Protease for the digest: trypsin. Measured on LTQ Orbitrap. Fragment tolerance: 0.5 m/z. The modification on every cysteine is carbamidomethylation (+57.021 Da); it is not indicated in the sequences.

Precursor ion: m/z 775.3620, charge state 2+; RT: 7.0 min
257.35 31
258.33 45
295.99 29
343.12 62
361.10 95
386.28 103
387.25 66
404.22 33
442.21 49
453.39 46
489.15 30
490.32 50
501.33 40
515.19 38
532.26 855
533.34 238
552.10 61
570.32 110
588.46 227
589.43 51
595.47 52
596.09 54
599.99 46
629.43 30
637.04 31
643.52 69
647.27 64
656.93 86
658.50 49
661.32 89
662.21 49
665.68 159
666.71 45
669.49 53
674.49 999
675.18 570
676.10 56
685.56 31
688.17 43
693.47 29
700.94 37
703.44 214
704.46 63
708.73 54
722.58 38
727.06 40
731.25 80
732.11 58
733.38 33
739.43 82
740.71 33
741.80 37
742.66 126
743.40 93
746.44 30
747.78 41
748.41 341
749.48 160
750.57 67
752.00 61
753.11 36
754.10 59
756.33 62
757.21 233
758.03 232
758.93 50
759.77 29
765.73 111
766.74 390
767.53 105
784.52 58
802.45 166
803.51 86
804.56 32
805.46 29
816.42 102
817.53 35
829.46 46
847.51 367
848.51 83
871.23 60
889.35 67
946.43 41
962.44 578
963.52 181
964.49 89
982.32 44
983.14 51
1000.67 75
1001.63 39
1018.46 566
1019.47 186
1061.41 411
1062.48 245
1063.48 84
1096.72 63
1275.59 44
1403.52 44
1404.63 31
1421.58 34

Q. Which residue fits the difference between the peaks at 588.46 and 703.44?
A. Delta = 114.98; match: aspartate (D) (residue mass 115.03).

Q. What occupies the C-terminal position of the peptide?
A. That is lysine (K).

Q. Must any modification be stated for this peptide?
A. No modification to report.

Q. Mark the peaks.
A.
ion	m/z
y4	532.26
y5	661.32
y6	748.41
y7	847.51
y8	962.44
y9	1061.41
y12²⁺	674.49
b4	361.10
b5	489.15
b6	588.46
b7	703.44
b8	802.45
b9	889.35
b10	1018.46
b12	1275.59
b13	1403.52
y4-NH3	515.19
y7-H2O	829.46
b4-H2O	343.12
b6-H2O	570.32
b8-H2O	784.52
prec-H2O²⁺	766.74
y4 iso1	533.34
b6 iso1	589.43
y5 iso1	662.21
b7 iso1	704.46
y6 iso1	749.48
b8 iso1	803.51
y7 iso1	848.51
y8 iso1	963.52
b10 iso1	1019.47
y9 iso1	1062.48
b13 iso1	1404.63

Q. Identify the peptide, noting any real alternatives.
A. SDGTKVDVSEPCQK (confidence 0.99)

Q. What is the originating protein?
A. Pyruvate carboxylase (LEL_05014, A0A168HSH6, Akanthomyces lecanii), residues 542 to 555.